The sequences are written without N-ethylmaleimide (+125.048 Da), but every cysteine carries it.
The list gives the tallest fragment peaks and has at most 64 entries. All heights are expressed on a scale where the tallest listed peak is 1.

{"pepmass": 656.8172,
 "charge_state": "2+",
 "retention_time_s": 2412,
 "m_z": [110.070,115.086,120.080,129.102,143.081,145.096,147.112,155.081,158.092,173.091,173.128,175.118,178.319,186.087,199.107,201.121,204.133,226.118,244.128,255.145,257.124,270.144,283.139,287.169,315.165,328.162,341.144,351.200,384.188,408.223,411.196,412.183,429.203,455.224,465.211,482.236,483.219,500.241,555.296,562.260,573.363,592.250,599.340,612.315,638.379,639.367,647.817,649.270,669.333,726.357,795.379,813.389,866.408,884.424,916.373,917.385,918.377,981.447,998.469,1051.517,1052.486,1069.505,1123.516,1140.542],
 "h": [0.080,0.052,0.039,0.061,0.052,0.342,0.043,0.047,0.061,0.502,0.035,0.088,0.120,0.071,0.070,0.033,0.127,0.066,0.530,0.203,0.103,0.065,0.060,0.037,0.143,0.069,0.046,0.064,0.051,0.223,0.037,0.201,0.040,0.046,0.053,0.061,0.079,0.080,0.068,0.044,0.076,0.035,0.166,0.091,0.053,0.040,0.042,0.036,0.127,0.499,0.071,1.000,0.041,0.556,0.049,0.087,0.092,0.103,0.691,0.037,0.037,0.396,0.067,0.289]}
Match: TAAANASGGGFGFGK, 99%
Elemental formula: C57H85N17O19
Calculated mass: 1311.6208 Da
Intensity explained: 82%
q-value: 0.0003
Source protein: Uncharacterized protein (FGENESH: predicted gene_2.365, A0A0K3C9Z1)
Order taken from the database: T1-A2
Ion assignments: 147.11 (y1 +K) | 204.13 (y2 +G) | 351.20 (y3 +F) | 408.22 (y4 +G) | 555.30 (y5 +F) | 612.32 (y6 +G) | 669.33 (y7 +G) | 726.36 (y8 +G) | 813.39 (y9 +S) | 884.42 (y10 +A) | 998.47 (y11 +N) | 1069.51 (y12 +A) | 1140.54 (y13 +A) | 173.09 (b2 +TA) | 244.13 (b3 +A) | 315.17 (b4 +A) | 429.20 (b5 +N) | 500.24 (b6 +A) | 129.10 (y1-H2O) | 795.38 (y9-H2O) | 866.41 (y10-H2O) | 981.45 (y11-NH3) | 1052.49 (y12-NH3) | 1123.52 (y13-NH3) | 562.26 (y13-NH3²⁺) | 155.08 (b2-H2O) | 226.12 (b3-H2O) | 411.20 (b5-H2O) | 412.18 (b5-NH3) | 482.24 (b6-H2O) | 483.22 (b6-NH3) | 145.10 (a2) | 287.17 (a4) | 647.82 (precursor-H2O²⁺) | 115.09 (internal AA-CO) | 143.08 (internal AA) | 158.09 (internal AN-CO) | 186.09 (internal AN) | 257.12 (internal AAN) | 328.16 (internal AAAN) | 120.08 (immonium F)

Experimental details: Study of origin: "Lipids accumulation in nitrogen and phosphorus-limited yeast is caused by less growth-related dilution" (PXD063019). The study covers Yarrowia lipolytica and Rhodotorula toruloides. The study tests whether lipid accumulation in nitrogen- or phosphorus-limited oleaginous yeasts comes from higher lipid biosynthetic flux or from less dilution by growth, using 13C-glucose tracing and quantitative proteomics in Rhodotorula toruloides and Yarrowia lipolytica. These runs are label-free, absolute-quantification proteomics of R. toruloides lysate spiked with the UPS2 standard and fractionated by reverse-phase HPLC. The proteins were cleaved with trypsin. Fragmentation was done with HCD.